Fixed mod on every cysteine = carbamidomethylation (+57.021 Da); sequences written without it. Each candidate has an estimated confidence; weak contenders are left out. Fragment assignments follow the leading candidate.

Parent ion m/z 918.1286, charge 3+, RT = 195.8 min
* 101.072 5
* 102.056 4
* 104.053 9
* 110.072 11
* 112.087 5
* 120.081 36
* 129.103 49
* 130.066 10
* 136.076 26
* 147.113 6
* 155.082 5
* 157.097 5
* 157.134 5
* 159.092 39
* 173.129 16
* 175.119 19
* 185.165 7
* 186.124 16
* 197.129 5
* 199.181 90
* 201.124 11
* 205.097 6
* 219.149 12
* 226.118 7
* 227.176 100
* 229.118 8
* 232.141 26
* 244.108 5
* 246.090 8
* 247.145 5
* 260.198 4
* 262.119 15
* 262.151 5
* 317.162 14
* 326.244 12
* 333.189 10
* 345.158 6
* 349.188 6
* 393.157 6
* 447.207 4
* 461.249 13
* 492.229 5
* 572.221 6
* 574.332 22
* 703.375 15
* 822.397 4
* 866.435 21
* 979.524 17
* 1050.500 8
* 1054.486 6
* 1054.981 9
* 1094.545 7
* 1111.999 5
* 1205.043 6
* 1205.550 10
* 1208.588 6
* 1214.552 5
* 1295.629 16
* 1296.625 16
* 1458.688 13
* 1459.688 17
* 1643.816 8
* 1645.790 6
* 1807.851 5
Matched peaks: 175.119 -> y1 +R | 262.151 -> y2 +S | 333.189 -> y3 +A | 461.249 -> y4 +Q | 574.332 -> y5 +L | 703.375 -> y6 +E | 866.435 -> y7 +Y | 979.524 -> y8 +L | 1094.545 -> y9 +D | 1208.588 -> y10 +N | 1295.629 -> y11 +S | 1458.688 -> y12 +Y | 1643.816 -> y14 +GK | 822.397 -> y14 2+ | 227.176 -> b2 +LL | 326.244 -> b3 +V | 1205.550 -> y21-NH3 2+ | 199.181 -> a2 | 186.124 -> internal GK | 201.124 -> internal VE-CO | 205.097 -> internal FG | 219.149 -> internal VF-CO | 229.118 -> internal VE | 246.090 -> internal GGM | 247.145 -> internal VF | 262.119 -> internal FGG | 345.158 -> internal GGMV | 349.188 -> internal YGK | 393.157 -> internal FGGM | 101.072 -> immonium Q | 102.056 -> immonium E | 104.053 -> immonium M | 112.087 -> immonium R-NH3 | 120.081 -> immonium F | 136.076 -> immonium Y | 1296.625 -> y11 13C | 1459.688 -> y12 13C
Proposed sequence: LLVFGGMVEYGKYSNDLYELQASR
Assignment confidence: almost certain, 99%
Mods: none; Elemental formula: C125H190N30O38S; Mass error: +2.2 ppm; Bond coverage: 15 of 23; Species: Homo sapiens; Neutral mass: 2751.364 Da

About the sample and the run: Sampled organism(s): Homo sapiens. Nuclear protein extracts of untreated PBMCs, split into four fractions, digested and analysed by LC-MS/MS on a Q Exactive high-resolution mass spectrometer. Peptides were generated by digestion with trypsin. Fragmentation: HCD.